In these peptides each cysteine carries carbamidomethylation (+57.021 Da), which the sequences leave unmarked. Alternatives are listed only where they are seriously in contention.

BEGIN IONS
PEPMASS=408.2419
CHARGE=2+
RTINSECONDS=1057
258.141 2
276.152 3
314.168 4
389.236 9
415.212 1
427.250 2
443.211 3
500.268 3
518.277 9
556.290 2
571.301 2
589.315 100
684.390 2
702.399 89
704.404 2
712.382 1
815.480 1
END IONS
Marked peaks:
258.141 y2-H2O+
276.152 y2+
314.168 int. LAE
389.236 y3+
427.250 b4+
443.211 int. AELE
500.268 y4-H2O+
518.277 y4+
571.301 y5-H2O+
589.315 y5+
684.390 y6-H2O+
702.399 y6+
815.480 prec+
Candidate sequences: {"ILAELEK": "toss-up, 50%", "LIAELEK": "long shot, 30%", "LLAELEK": "long shot, 15%"}
Neutral mass: 814.469 Da

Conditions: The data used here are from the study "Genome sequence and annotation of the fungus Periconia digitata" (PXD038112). Source organism: Periconia digitata. Experimental condition: strain: Y3 (CNCM I-4278); material: mycelium. The proteins had been digested by trypsin. Acquisition was done on timsTOF Pro.